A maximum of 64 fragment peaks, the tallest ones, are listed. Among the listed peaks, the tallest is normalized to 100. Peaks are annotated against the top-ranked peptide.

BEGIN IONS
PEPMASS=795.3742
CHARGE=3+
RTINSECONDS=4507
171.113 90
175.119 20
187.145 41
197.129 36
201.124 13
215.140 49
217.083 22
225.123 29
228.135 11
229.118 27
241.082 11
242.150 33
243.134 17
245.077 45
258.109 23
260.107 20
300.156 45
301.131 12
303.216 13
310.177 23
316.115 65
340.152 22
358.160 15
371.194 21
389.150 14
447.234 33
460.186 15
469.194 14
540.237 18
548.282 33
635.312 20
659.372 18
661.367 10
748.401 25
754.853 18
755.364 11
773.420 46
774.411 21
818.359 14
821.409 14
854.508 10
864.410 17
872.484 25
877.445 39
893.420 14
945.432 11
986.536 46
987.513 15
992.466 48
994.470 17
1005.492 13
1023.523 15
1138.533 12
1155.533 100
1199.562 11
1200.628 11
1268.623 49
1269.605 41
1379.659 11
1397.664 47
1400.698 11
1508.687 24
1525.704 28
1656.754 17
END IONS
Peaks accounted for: y2 +YK = 310.18, y3 +H = 447.23, y4 +T = 548.28, y5 +L = 661.37, y6 +S = 748.40, y7 +E = 877.45, y8 +D = 992.47, y9 +Y = 1155.53, y10 +I = 1268.62, y11 +E = 1397.66, y12 +Q = 1525.70, y13 +M = 1656.75, y14^2 +A = 864.41, b2 +GI = 171.11, b3 +E = 300.16, y11-18 = 1379.66, y12-17 = 1508.69, y12-17^2 = 754.85, int DEA = 316.12, int ELD-18 = 340.15, int ELD = 358.16, int MQE = 389.15, int EAMQ = 460.19
First choice: GIELDEAMQEIYDESLTHYK
Estimated confidence: firm
PTMs: none
Chemical formula: C104H158N24O38S
Calculated mass: 2383.0890 Da
Explained intensity: 47%
Bond coverage: 15 of 19
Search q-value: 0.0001
Precursor neutral mass: 2383.101 Da
Order not shown by the fragments: G1-I2, L4-E6, Y19-K20
Likely also present: LQESEVHSIYTLNVNGQEVVK, 3+, precursor 796.08. Ions: b2 = 242.15, b3 = 371.19, y6 = 659.37, y7 = 773.42, y8 = 872.48

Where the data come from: The proteins were cleaved with trypsin. The fragmentation method was HCD.